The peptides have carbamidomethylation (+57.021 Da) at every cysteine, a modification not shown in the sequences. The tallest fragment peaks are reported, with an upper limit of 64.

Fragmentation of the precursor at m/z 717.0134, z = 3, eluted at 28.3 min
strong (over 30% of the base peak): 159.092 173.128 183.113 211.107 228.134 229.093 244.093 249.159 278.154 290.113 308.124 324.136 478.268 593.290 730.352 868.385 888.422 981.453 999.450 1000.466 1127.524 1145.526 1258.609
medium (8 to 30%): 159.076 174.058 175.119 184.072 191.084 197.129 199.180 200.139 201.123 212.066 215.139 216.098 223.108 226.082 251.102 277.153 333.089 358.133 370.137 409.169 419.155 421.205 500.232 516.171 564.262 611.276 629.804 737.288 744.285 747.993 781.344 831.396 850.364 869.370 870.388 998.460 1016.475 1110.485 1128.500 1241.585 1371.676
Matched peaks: 278.154 (y2 +MK), 478.268 (y4 +SL), 593.290 (y5 +D), 730.352 (y6 +H), 831.396 (y7 +T), 888.422 (y8 +G), 1016.475 (y9 +Q), 1145.526 (y10 +E), 1258.609 (y11 +I), 629.804 (y11++), 1371.676 (y12 +I), 228.134 (b2 +IN), 998.460 (y9-H2O), 999.450 (y9-NH3), 500.232 (y9-NH3++), 1127.524 (y10-H2O), 1128.500 (y10-NH3), 564.262 (y10-H2O++), 1241.585 (y11-NH3), 211.107 (b2-NH3), 200.139 (a2), 159.076 (GT internal), 173.128 (SL-CO internal), 183.113 (SL-H2O internal), 201.123 (SL internal), 216.098 (NE-CO internal), 223.108 (SY-CO internal), 226.082 (NE-H2O internal), 229.093 (NN internal), 244.093 (NE internal), 249.159 (YI-CO internal), 251.102 (SY internal), 277.153 (YI internal), 290.113 (GSY-H2O internal), 308.124 (GSY internal), 358.133 (NNE internal), 421.205 (GSYI internal)
Candidates, best first: {"INNEGSYIIEQGTHDSLMK": 0.99}
Chemical formula: C91H145N25O33S
Monoisotopic mass: 2148.0157 Da
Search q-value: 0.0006
Protein match: Multidrug resistance protein 1 (PF3D7_0523000, Q7K6A5)
Protein's organism: Plasmodium falciparum
Precursor neutral mass: 2148.018 Da
Order taken from the database: I1-N2, N3-Y7, S16-L17, M18-K19

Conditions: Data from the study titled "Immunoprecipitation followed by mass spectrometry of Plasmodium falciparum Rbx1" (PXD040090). The origin of the sample is Plasmodium falciparum 3D7. Interaction partners of the Plasmodium falciparum RING-box protein Rbx1 were identified by Myc-Trap immunoprecipitation from parasites episomally expressing myc-tagged PfRbx1. Wild type D10 parasites processed the same way served as the control, with three experiments each. Sample details: genotype: episomal PfRbx1-myc expression; treatment: Myc-Trap immunoprecipitation; extract: anti-Myc immunoprecipitate eluate. Enzyme: trypsin. Acquisition: HCD on Q Exactive HF.